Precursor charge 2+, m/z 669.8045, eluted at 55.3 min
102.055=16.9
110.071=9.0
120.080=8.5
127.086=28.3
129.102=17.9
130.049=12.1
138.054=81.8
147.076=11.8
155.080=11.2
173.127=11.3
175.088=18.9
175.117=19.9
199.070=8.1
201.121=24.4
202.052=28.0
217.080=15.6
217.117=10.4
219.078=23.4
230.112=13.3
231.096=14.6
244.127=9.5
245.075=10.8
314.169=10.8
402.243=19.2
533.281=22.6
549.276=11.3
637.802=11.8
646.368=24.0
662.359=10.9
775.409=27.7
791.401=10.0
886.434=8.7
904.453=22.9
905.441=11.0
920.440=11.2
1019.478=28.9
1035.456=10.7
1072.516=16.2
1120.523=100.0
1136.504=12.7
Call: AM[+15.9949]TDEELMQVR (prob. 99%)
Mods: oxidation on M2 | Molecular formula: C53H91N15O21S2 | Calculated mass: 1337.5955 Da | Matched intensity: 43% | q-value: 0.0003 | Source protein: RNA polymerase alpha subunit C-terminal domain-containing protein (GXM18_17685, A0ABX6JAL9) | Protein's organism: Blautia producta | Observed mass: 1337.594 Da
Labelled peaks: {"175.117": "y1", "402.243": "y3", "533.281": "y4", "646.368": "y5", "775.409": "y6", "904.453": "y7", "1019.478": "y8", "1120.523": "y9", "219.078": "b2", "886.434": "y7-H2O", "155.080": "b2-CH4SO", "637.802": "p-CH4SO 2+", "102.055": "imm(E)"}

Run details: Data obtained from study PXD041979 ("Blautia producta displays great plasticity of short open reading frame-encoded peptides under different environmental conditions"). organism=Blautia producta ATCC 27340 = DSM 2950. Cells were lysed by freeze-thaw in guanidine buffer. Large proteins were depleted by ACN precipitation with NaCl/TFA (acidic) or TEAB (basic). Samples were trypsin-digested for bottom-up C18 nanoLC-MS/MS (Q Exactive Plus, DDA HCD) or run intact by top-down C4 LC-FAIMS-MS/MS (Orbitrap Fusion Lumos). Experimental condition: strain: DSM 2950; genome: CP039126; material: cells; time: exponential phase; medium: YCFA; extract: low-molecular-weight fraction, basic depletion (ACN/TEAB). Cleavage enzyme: trypsin. The experiment used HCD for fragmentation.